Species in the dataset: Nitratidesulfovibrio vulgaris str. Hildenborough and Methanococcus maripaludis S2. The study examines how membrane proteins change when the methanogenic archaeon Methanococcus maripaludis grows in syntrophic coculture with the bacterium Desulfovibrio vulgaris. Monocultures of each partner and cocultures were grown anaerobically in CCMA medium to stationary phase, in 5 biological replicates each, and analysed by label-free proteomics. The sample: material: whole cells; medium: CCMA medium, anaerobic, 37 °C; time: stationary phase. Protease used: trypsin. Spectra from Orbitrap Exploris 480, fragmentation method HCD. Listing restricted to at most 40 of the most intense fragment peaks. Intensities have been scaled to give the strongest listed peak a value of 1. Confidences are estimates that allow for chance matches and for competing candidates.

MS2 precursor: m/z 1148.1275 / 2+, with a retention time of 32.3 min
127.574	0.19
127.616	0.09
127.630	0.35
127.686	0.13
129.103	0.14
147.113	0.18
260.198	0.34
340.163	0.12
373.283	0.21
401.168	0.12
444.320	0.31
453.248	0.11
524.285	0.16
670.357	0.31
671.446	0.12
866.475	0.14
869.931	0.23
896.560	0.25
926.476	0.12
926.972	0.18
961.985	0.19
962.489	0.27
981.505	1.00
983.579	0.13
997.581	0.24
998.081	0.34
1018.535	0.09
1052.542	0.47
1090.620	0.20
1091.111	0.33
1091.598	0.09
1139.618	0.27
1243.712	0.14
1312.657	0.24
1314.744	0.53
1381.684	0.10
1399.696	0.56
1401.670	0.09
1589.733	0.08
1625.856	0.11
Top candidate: DADVIRPVDAPYSPQGGIAILK
Match confidence: secure, 99%
Error: +5.8 ppm
Explained intensity: 84%
Backbone bonds with an ion: 15 of 21
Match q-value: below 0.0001
Protein match: Dihydroxy-acid dehydratase (ilvD, Q725Q1)
Residues the ladder does not order: A2-D3, I5-R6, P7-V8, P11-Y12, P14-Q15
Fragment ions: 129.10 [y1-H2O], 147.11 [y1], 260.20 [y2], 340.16 [internal-PQGG], 373.28 [y3], 401.17 [b4], 444.32 [y4], 453.25 [internal-PQGGI], 524.29 [internal-PQGGIA], 670.36 [b6], 671.45 [y7], 866.48 [b8], 869.93 [b17^2], 896.56 [y9], 926.48 [b18^2], 926.97 [b18^2 iso1], 961.99 [b19^2], 962.49 [b19^2 iso1], 981.51 [b9], 983.58 [y10], 997.58 [y19^2], 998.08 [y19^2 iso1], 1018.54 [b20^2], 1052.54 [b10], 1090.62 [y21^2], 1139.62 [precursor-NH3^2], 1243.71 [y12], 1312.66 [b12], 1314.74 [y13], 1381.68 [b13-H2O], 1399.70 [b13]